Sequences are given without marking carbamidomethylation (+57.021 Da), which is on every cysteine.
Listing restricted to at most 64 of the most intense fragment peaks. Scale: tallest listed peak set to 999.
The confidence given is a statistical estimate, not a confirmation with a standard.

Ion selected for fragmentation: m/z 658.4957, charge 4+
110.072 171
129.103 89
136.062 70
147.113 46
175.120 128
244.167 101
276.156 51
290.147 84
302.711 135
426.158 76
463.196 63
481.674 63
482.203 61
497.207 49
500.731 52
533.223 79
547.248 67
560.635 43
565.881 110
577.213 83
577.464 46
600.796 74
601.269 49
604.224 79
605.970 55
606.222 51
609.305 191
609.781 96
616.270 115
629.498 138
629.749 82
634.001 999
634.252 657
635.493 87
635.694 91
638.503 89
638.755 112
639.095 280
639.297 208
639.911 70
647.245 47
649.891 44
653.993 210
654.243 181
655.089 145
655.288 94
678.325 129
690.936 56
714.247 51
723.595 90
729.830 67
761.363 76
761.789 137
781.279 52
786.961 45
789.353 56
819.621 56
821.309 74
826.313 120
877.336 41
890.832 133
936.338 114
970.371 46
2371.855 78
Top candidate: (pyro)-QVDHENDDADREDEEHS(ph)QEDR
Confidence: 99%
PTMs: cyclisation to pyroglutamate on the N-terminus and phosphorylation on S17 | Theoretical neutral mass: 2629.9427 Da | Explained intensity: 56% | Backbone bonds with an ion: 12 of 20 | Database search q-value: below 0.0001 | Source protein: DmX-like protein 2 (DMXL2, Q8TDJ6) | Observed mass: 2629.954 Da | Residues the ladder does not order: Q1-V2, E5-D7, A9-D13, Q18-E19
Identified fragments: 110.07: immonium H, 175.12: y1, 290.15: y2, 426.16: y6^2, 463.20: b4, 481.67: y7-H2O^2, 547.25: y4, 565.88: y13^3, 577.21: y18^4, 577.46: y18^4 13C, 604.22: y14^3, 605.97: y19^4, 606.22: y19^4 13C, 616.27: y5-H3PO4, 634.00: prec-H3PO4^4, 634.25: prec-H3PO4^4 13C, 639.91: b16^3, 653.99: prec-H2O^4, 654.24: prec-NH3^4, 714.25: y5, 723.60: y17^3, 761.79: b13^2, 781.28: b19^3, 819.62: b20^3, 821.31: b7, 826.31: b14^2, 890.83: b15^2, 936.34: b8

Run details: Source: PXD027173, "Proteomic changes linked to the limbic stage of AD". Organism(s): Homo sapiens. The sample: material: brain tissue, perirhinal cortex; clinical group: Alzheimer's disease (Braak stage III-IV); extract: Fe(III)-IMAC phosphopeptide enrichment. The enzyme used for digestion was trypsin. Data were collected with HCD fragmentation on Q Exactive HF.